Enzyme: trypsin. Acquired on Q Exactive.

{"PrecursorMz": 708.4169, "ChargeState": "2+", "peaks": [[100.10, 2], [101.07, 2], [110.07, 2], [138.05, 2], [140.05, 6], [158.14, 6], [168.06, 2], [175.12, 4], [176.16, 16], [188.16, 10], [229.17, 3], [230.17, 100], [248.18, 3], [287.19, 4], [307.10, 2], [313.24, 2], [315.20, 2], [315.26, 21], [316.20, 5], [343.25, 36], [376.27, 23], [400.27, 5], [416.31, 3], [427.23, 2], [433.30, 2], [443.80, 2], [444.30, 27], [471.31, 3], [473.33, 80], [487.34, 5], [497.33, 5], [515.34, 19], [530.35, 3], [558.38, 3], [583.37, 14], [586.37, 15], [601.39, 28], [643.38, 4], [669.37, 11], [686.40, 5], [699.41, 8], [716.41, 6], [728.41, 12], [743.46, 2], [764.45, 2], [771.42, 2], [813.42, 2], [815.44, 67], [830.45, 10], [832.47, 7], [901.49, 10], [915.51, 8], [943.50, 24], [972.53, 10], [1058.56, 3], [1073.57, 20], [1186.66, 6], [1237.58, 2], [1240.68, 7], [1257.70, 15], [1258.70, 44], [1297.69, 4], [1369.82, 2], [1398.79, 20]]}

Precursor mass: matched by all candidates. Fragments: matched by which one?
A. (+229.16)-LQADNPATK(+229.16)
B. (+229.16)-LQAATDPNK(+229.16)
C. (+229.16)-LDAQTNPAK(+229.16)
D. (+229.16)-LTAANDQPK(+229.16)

D

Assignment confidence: 99%
Peak assignments: 376.27 y1 +K(+229.16) | 473.33 y2 +P | 601.39 y3 +Q | 716.41 y4 +D | 830.45 y5 +N | 901.49 y6 +A | 972.53 y7 +A | 1073.57 y8 +T | 343.25 b1 +(+229.16)-L | 444.30 b2 +T | 515.34 b3 +A | 586.37 b4 +A | 815.44 b6 +ND | 943.50 b7 +Q | 583.37 y3-H2O | 813.42 y5-NH3 | 497.33 b3-H2O | 315.26 a1 | 416.31 a2 | 487.34 a3 | 558.38 a4 | 915.51 a7 | 699.41 prec-H2O^2+ | 101.07 immonium Q | 230.17 whole tag